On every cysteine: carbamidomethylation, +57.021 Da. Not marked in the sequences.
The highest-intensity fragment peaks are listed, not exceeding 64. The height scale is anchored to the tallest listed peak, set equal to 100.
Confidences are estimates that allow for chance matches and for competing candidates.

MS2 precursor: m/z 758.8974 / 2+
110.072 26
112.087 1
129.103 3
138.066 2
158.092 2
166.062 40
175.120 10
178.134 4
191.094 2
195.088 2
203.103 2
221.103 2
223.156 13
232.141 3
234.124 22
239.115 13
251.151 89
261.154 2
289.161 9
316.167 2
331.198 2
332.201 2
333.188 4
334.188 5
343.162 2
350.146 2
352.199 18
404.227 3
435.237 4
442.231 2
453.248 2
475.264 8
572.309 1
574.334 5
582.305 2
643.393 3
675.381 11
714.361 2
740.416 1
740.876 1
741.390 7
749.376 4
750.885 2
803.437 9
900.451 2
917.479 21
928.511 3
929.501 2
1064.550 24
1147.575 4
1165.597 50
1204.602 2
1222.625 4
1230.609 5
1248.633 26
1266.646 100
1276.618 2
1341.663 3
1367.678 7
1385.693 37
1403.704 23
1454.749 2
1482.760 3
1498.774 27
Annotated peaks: immonium H (110.07), immonium R-NH3 (112.09), y1-NH3 (158.09), y1 (175.12), TT internal (203.10), HT-H2O internal (221.10), a2 (223.16), y2 (232.14), HT internal (239.12), b2 (251.15), y3 (333.19), b3-H2O (334.19), b3 (352.20), y4 (404.23), b4-H2O (435.24), b4 (453.25), y5 (475.26), y6 (574.33), b5-H2O (582.31), y7 (675.38), b6 (714.36), y8 (803.44), y9-NH3 (900.45), y9 (917.48), y10 (1064.55), y11 (1165.60), y12-H2O (1248.63), y12 (1266.65), y13-H2O (1385.69), y13 (1403.70)
Peptide: IHTTFNQTVAATGR (very strong)
Mass error: +0.6 ppm; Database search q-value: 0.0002; Protein's organism: Streptomyces rimosus; Measured neutral mass: 1515.780 Da

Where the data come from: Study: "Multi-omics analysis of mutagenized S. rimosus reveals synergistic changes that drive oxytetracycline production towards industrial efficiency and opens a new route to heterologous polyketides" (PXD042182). The biological source of the sample is Streptomyces rimosus subsp. rimosus. Sample details: material: cells. Proteins were cut into peptides with trypsin. The peptides were measured on Q Exactive HF. Charge deconvolution was applied to those fragments whose charge was readable.